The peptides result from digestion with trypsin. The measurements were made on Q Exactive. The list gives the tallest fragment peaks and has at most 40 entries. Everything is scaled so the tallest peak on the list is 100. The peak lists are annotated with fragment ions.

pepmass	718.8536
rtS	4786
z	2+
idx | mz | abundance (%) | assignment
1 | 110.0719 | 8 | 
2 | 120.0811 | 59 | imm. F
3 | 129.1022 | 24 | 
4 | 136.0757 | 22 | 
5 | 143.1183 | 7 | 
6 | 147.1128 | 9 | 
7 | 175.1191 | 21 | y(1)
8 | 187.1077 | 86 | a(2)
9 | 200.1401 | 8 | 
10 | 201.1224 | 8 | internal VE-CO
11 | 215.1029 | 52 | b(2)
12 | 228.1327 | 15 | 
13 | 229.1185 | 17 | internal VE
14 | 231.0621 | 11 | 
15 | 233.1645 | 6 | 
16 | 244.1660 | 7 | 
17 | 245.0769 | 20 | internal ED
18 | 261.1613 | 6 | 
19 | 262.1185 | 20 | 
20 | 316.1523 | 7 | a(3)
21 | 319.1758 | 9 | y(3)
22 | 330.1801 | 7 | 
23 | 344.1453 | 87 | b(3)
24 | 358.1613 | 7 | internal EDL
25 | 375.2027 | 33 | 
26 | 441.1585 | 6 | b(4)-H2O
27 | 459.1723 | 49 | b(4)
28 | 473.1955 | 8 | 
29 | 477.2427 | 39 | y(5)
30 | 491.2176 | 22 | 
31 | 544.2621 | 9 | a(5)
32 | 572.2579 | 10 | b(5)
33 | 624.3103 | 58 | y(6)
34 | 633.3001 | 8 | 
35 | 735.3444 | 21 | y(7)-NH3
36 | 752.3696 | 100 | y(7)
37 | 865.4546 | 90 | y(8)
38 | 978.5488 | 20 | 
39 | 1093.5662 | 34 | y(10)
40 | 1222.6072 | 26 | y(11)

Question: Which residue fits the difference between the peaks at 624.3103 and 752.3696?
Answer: gap=128.0593; residue=glutamine (Q); residue mass=128.0586

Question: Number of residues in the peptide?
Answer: Residues: 13.

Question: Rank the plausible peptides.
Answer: DVEDLIQFGTSGR
Conf.: 0.99

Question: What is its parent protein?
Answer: alanine--glyoxylate transaminase (LOC101268729, A0A3Q7IIQ1), residues 240 to 252.